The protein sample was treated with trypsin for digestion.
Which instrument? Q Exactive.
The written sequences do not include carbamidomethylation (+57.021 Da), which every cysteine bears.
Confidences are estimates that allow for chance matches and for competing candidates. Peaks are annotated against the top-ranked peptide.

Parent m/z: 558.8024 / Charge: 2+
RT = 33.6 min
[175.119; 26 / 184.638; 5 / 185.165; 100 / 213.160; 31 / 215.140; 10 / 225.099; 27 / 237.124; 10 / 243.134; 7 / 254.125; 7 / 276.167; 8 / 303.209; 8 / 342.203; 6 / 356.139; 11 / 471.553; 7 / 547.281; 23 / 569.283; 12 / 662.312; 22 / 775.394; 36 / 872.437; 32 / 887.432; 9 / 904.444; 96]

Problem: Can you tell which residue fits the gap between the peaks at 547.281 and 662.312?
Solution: The residue mass of aspartate (D) is 115.027, which matches the gap of 115.031.

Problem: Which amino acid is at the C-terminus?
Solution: Arginine (R)

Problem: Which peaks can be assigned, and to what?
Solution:
175.119	y1 +R
547.281	y4 +DEK
662.312	y5 +D
775.394	y6 +I
904.444	y7 +E
213.160	b2 +VI
342.203	b3 +E
185.165	a2
215.140	int(IE-28)
243.134	int(IE)

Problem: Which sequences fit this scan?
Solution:
1. VIEIDDEKR - 0.90

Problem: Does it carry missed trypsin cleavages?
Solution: Cleavage did not occur after K8; the total is 1.

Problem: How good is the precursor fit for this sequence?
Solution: Computed m/z 558.7984, giving +7.2 ppm error.

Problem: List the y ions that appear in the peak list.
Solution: y1, y4, y5, y6 and y7.